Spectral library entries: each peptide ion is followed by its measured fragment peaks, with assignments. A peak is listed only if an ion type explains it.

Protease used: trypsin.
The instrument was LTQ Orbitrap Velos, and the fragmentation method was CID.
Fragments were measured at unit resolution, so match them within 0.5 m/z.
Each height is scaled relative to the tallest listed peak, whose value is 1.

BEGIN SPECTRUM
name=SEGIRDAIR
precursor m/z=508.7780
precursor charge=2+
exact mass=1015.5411
| m/z | intensité | attribution |
| --- | --- | --- |
| 175.09 | 0.099 | y1 |
| 359.28 | 0.419 | y3 |
| 360.27 | 0.071 | y3 iso1 |
| 400.91 | 1.000 | y7++ |
| 474.29 | 0.089 | y4 |
| 499.64 | 0.404 | p-H2O++ |
| 613.41 | 0.104 | y5-NH3 |
| 658.43 | 0.562 | b6 |
| 659.41 | 0.140 | b6 iso1 |
| 729.46 | 0.075 | b7 |
| 783.55 | 0.158 | y7-NH3 |
| 784.52 | 0.093 | y7-NH3 iso1 |
| 814.52 | 0.062 | a8 |
| 842.49 | 0.316 | b8 |
| 843.52 | 0.115 | b8 iso1 |
END SPECTRUM
Match confidence: 0.95

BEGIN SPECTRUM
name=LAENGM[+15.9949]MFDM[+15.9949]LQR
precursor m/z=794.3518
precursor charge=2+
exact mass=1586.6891
| m/z | intensité | attribution |
| --- | --- | --- |
| 416.17 | 0.380 | y3 |
| 563.25 | 0.568 | y4 |
| 615.26 | 0.249 | b6-NH3 |
| 678.26 | 1.000 | y5 |
| 679.29 | 0.387 | y5 iso1 |
| 825.40 | 0.915 | y6 |
| 956.39 | 0.703 | y7 |
| 1103.55 | 0.269 | y8 |
| 1160.53 | 0.445 | y9 |
| 1274.48 | 0.309 | y10 |
END SPECTRUM
Match confidence: 0.98